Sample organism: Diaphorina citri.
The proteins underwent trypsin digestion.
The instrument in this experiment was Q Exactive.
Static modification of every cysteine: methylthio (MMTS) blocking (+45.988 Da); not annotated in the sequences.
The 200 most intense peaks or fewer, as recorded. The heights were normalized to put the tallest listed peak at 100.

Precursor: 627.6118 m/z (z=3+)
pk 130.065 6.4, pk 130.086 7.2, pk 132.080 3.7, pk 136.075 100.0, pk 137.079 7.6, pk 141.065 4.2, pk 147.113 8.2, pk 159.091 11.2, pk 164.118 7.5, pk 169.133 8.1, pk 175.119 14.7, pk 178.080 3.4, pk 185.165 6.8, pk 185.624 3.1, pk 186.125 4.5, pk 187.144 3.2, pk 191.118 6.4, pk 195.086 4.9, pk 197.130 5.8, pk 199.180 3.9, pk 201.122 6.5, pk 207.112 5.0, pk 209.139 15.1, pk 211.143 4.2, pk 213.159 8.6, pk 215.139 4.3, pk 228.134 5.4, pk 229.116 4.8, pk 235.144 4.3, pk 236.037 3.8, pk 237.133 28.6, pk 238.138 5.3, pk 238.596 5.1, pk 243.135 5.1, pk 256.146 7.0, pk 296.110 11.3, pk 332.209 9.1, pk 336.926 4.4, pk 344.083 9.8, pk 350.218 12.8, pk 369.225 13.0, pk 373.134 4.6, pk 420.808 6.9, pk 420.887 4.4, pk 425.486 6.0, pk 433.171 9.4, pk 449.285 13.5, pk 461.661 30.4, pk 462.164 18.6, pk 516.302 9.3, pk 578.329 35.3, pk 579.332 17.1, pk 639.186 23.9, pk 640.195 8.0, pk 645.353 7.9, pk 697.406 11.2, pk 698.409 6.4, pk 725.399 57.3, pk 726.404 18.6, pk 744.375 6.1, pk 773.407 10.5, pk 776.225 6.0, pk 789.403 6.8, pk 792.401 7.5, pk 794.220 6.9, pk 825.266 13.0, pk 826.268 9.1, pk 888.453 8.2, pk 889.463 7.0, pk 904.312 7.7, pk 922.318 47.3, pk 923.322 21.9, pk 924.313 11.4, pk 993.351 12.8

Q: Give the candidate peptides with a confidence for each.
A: HVLVEFYAPWCGHCK
Assignment confidence: high

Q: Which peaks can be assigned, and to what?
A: 130.09 (y1-NH3+), 136.08 (imm. Y), 137.08 (imm. Y M+1), 147.11 (y1+), 159.09 (imm. W), 185.17 (internal VL-CO), 195.09 (internal GH), 201.12 (internal VE-CO), 209.14 (a2+), 213.16 (internal VL), 229.12 (internal VE), 237.13 (b2+), 238.14 (b2+ M+1), 296.11 (y2+), 332.21 (b3-H2O+), 344.08 (internal CGH), 350.22 (b3+), 433.17 (y3+), 449.29 (b4+), 461.66 (y7++), 462.16 (y7++ M+1), 578.33 (b5+), 579.33 (b5+ M+1), 639.19 (y5+), 640.20 (y5+ M+1), 697.41 (a6+), 698.41 (a6+ M+1), 725.40 (b6+), 726.40 (b6+ M+1), 825.27 (y6+), 826.27 (y6+ M+1), 888.45 (b7+), 889.46 (b7+ M+1), 922.32 (y7+), 923.32 (y7+ M+1), 993.35 (y8+)

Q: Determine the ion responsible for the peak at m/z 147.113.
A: It is y1+ at m/z 147.113: the last residue (K), charge 1+.

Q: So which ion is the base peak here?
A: At m/z 136.075: imm. Y, corresponding to the immonium ion of tyrosine.

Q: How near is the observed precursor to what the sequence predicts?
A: By calculation the m/z is 627.6083, which means an error of +5.6 ppm.

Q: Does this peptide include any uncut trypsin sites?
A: No missed cleavages.